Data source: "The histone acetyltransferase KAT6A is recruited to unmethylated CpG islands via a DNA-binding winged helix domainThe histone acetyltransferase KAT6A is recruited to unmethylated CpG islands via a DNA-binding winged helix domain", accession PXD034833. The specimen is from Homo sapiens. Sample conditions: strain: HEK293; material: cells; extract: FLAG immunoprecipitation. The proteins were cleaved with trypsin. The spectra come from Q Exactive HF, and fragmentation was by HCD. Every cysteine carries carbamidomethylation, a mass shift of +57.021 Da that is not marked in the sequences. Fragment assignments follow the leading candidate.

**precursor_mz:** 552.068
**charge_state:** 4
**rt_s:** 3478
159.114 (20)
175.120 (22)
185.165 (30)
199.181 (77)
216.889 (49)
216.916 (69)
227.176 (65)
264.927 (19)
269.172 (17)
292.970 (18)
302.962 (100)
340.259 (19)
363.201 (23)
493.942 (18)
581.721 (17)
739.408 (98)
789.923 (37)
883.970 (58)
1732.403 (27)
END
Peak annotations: 175.120 y1; 199.181 a2; 227.176 b2; 340.259 b3; 739.408 y12^2; 789.923 y13^2; 883.970 y15^2
Matches: {"LLIVSTTPYSEKDTKQILR": "90%"}
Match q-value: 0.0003 | Measured neutral mass: 2204.243 Da